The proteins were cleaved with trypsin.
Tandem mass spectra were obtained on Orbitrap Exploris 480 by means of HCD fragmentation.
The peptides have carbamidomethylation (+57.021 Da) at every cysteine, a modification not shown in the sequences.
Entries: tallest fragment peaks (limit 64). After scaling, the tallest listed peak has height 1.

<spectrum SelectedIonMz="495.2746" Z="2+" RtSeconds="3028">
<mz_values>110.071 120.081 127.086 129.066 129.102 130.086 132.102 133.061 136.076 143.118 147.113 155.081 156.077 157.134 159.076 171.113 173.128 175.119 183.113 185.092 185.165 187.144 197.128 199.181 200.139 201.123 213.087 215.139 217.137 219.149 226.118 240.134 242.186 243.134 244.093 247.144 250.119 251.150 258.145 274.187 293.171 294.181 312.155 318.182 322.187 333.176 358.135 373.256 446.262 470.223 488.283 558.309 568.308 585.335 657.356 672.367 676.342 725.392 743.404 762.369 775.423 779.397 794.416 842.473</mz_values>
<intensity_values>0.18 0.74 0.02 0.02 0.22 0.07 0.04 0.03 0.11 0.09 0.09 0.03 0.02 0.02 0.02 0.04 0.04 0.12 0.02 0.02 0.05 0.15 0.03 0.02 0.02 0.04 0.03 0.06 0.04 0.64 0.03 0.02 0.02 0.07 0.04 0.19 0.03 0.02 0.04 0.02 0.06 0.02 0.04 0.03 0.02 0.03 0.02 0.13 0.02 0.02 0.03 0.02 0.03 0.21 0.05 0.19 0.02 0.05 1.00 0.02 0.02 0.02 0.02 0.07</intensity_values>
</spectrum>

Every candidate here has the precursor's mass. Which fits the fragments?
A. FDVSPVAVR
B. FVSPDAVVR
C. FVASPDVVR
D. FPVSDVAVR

It is C, FVASPDVVR. Matched b and y ion counts: 3 for A, 6 for B, 11 for C and 3 for D.

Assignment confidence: secure, 99%
Labelled peaks: 175.119 y1; 274.187 y2; 373.256 y3; 488.283 y4; 585.335 y5; 293.171 y5 2+; 672.367 y6; 743.404 y7; 842.473 y8; 247.144 b2; 318.182 b3; 568.308 y5-NH3; 725.392 y7-H2O; 219.149 a2; 143.118 internal VA-CO; 159.076 internal AS; 171.113 internal VA; 185.092 internal SP; 213.087 internal PD; 240.134 internal VAS-H2O; 258.145 internal VAS; 312.155 internal PDV; 120.081 imm F